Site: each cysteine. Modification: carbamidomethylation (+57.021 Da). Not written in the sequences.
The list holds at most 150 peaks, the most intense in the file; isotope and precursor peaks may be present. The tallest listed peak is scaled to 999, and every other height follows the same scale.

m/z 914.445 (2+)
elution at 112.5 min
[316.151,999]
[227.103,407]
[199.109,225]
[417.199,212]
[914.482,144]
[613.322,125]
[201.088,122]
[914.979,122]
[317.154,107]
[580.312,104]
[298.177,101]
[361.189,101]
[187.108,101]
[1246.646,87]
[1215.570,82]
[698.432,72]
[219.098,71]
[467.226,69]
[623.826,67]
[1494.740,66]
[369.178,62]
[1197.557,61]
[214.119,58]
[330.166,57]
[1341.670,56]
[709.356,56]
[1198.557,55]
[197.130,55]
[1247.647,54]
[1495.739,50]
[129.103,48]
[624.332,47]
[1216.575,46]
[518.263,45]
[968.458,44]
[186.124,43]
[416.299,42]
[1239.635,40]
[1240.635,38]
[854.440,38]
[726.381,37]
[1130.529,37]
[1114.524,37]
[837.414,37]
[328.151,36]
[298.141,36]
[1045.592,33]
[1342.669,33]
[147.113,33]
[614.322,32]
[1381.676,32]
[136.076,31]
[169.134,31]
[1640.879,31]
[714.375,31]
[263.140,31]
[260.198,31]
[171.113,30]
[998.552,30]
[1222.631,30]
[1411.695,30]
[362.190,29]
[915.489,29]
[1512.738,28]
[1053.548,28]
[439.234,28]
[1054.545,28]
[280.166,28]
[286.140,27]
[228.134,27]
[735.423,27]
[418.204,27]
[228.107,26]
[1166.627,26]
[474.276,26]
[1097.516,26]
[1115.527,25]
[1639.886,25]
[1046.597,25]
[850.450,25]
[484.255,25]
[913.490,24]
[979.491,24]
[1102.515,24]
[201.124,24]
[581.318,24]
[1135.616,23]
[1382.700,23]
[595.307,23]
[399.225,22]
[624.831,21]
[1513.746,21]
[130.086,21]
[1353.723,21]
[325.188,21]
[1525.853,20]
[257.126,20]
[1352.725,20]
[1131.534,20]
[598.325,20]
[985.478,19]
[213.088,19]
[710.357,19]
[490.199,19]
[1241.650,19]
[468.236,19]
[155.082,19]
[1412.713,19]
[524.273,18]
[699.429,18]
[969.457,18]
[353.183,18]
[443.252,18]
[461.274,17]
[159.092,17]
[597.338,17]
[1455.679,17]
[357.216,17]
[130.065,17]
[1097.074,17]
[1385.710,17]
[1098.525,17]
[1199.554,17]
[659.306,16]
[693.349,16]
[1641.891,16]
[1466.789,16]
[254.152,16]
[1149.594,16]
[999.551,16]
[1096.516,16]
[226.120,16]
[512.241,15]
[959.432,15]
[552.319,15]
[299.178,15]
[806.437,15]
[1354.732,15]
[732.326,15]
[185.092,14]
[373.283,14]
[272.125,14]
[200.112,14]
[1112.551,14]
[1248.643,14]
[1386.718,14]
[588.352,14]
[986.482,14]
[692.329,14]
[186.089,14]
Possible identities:
- QGALNLEQMETPVTPEA (very high)
Calculated mass: 1826.8720 Da
Backbone bonds with an ion: 12 of 16
Taxon: Nematostella vectensis
Termini: one end was not made by the enzyme
Residues the ladder does not order: Q1-G2, L4-N5, P12-V13, E16-A17
Peak identities: 219.098 (y2 +EA), 316.151 (y3 +P), 417.199 (y4 +T), 613.322 (y6 +PV), 714.375 (y7 +T), 1102.515 (y10 +QME), 186.089 (b2 +QG), 257.126 (b3 +A), 484.255 (b5 +LN), 597.338 (b6 +L), 726.381 (b7 +E), 854.440 (b8 +Q), 985.478 (b9 +M), 1114.524 (b10 +E), 1215.570 (b11 +T), 1411.695 (b13 +PV), 1512.738 (b14 +T), 201.088 (y2-H2O), 298.141 (y3-H2O), 595.307 (y6-H2O), 353.183 (b4-NH3), 467.226 (b5-NH3), 580.312 (b6-NH3), 709.356 (b7-NH3), 837.414 (b8-NH3), 968.458 (b9-NH3), 1096.516 (b10-H2O), 1197.557 (b11-H2O), 1494.740 (b14-H2O), 169.134 (internal PV-CO), 171.113 (internal TP-CO), 197.130 (internal PV), 199.109 (internal TP), 201.124 (internal VT), 227.103 (internal PE), 228.134 (internal LN), 280.166 (internal TPV-H2O), 298.177 (internal TPV), 328.151 (internal ETP), 399.225 (internal TPVT), 490.199 (internal QMET), 524.273 (internal PVTPE), 200.112 (internal TP iso1), 228.107 (internal PE iso1), 299.178 (internal TPV iso1), 317.154 (y3 iso1), 418.204 (y4 iso1), 581.318 (b6-NH3 iso1), 614.322 (y6 iso1), 710.357 (b7-NH3 iso1), 969.457 (b9-NH3 iso1), 986.482 (b9 iso1), 1115.527 (b10 iso1), 1198.557 (b11-H2O iso1), 1199.554 (b11-H2O iso2), 1216.575 (b11 iso1), 1495.739 (b14-H2O iso1), 1513.746 (b14 iso1)

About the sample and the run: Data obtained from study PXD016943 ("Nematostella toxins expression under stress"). Sample source (organism): Nematostella vectensis. The study asks how abiotic stress affects venom (toxin) production in the sea anemone Nematostella vectensis from populations along a latitudinal cline. For proteomics, female polyps from a Massachusetts and a North Carolina population were exposed to a combined stress (heat, salinity, UV) or kept at control conditions, and their proteomes were compared by label-free quantification, with control and stress samples run in pairs and technical triplicates. Recorded for this sample: material: whole polyps (3 females pooled); strain: North Carolina population; treatment: control (20 °C, normal conditions). Digest: trypsin. Peptides were fragmented with HCD and the spectra were recorded on Q Exactive.